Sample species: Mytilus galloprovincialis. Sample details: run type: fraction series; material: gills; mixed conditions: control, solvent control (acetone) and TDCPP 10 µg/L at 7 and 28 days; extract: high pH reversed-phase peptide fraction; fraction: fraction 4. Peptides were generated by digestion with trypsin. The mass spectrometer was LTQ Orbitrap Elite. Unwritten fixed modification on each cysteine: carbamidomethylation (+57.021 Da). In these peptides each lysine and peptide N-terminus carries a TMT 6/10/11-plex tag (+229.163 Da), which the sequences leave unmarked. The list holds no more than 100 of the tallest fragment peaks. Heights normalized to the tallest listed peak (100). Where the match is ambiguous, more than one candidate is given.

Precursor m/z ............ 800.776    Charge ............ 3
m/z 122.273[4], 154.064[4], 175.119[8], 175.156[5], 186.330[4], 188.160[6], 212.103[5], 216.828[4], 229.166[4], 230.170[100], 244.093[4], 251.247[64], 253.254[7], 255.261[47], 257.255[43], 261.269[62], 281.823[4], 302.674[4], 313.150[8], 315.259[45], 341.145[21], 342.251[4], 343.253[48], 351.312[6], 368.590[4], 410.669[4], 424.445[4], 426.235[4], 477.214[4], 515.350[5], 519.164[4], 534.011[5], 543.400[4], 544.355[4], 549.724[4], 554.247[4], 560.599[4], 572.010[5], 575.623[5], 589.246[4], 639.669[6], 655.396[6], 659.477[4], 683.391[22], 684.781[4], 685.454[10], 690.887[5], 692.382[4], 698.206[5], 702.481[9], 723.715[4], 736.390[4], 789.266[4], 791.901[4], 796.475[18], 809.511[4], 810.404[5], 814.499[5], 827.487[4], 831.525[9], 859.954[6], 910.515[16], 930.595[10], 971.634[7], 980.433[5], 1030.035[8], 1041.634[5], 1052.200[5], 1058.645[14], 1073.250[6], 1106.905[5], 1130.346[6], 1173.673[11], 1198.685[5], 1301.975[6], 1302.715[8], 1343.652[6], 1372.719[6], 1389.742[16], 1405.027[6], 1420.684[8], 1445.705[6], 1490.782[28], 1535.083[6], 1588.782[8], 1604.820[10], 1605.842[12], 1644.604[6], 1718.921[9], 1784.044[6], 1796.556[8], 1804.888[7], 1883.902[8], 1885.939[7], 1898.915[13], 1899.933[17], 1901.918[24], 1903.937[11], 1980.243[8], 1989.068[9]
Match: LPGGELNTSEDQVEGLKR
Estimated probability: 99%
PTMs: only the fixed ones
Share of listed intensity explained: 41%
Backbone bonds with an ion: 12 of 17
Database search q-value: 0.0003
Protein: Cleavage and polyadenylation specificity factor subunit 5 (MGAL_10B010770, A0A8B6C639)
Protein positions: 108-125
Precursor neutral mass: 2399.306 Da
Ions assigned: y(1) (175.119), PGG internal (212.103), intact tag (230.170), GGE internal (244.093), a(1) (315.259), PGGE internal (341.145), b(1) (343.253), y(2)-NH3 (515.350), a(5) (655.396), b(5) (683.391), y(4)-NH3 (685.454), y(4) (702.481), b(6) (796.475), y(5)-NH3 (814.499), y(5) (831.525), b(7) (910.515), y(6) (930.595), y(7)-NH3 (1041.634), y(7) (1058.645), y(8) (1173.673), y(9) (1302.715), y(10)-NH3 (1372.719), y(10) (1389.742), y(11) (1490.782), y(12) (1604.820)